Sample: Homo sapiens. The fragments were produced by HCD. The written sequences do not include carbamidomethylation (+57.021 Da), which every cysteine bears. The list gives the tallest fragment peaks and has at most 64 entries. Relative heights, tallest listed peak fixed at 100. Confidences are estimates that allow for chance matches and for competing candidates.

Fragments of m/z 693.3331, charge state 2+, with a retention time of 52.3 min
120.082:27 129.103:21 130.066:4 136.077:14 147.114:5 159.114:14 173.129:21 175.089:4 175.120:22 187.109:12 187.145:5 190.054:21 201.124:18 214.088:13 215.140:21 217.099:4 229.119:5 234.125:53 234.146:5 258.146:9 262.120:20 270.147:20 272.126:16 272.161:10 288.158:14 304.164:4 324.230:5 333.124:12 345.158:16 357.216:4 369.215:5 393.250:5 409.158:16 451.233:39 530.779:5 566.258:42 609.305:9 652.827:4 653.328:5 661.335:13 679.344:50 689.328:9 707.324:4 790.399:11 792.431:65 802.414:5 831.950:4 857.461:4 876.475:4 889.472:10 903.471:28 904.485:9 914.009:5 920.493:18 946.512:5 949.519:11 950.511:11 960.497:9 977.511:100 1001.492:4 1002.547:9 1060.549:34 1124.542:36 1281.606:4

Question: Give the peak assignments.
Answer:
175.120,y1 +R
304.164,y2 +E
451.233,y3 +F
566.258,y4 +D
679.344,y5 +L
792.431,y6 +L
920.493,y7 +Q
977.511,y8 +G
1124.542,y9 +M(ox)
262.120,b2 +NF
409.158,b3 +M(ox)
707.324,b6 +GQL
661.335,y5-18
903.471,y7-17
960.497,y8-17
1060.549,y9-64
345.158,b3-64
234.125,a2
201.124,internal LD-28
229.119,internal LD
333.124,internal M(ox)GQ
120.082,Imm-F

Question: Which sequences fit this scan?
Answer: NFM(ox)GQLLDFER [99%]